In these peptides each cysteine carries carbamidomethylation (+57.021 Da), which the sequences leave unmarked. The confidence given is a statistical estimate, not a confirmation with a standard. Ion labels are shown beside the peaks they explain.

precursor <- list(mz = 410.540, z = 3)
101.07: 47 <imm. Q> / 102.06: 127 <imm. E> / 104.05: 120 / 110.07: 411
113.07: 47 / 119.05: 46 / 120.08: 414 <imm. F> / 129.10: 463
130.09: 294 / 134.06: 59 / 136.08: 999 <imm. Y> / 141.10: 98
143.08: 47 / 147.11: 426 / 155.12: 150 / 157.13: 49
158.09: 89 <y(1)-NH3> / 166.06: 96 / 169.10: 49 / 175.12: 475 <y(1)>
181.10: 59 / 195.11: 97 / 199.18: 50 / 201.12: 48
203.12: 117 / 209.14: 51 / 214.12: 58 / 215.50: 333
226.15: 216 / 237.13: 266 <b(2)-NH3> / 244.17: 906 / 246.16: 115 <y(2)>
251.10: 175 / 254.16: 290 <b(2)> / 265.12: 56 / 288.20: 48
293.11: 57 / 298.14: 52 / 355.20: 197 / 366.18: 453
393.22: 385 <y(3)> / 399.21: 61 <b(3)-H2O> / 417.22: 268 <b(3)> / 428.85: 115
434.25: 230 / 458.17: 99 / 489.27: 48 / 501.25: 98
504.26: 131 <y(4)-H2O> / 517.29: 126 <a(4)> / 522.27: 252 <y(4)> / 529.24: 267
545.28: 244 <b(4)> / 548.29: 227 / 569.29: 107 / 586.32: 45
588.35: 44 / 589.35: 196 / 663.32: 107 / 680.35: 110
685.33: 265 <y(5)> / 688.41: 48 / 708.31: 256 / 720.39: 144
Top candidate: RPYQYEFAR
Confidence: near certain, 99%
Modified residues: none | Formula: C57H80N16O15 | Calculated mass: 1228.5989 Da | Matched intensity: 38% | Bond coverage: 7 of 8 | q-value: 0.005 | Neutral mass: 1228.598 Da | Residues whose order the peaks leave open: R1-P2

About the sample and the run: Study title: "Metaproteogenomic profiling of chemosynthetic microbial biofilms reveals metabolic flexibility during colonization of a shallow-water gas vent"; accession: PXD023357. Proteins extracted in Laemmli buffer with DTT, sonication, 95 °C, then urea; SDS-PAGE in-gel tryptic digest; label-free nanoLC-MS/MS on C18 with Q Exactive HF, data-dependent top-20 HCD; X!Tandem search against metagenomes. Experimental condition: organism: microbial mat metagenome (Epsilon- and Gammaproteobacteria); material: filamentous microbial biofilm; setting: shallow-water marine gas vent, about 3 m depth; extract: total protein, Laemmli buffer and urea, in-gel trypsin digest; method: label-free nanoLC-MS/MS, C18, Q Exactive HF, data-dependent acquisition. Enzyme: trypsin.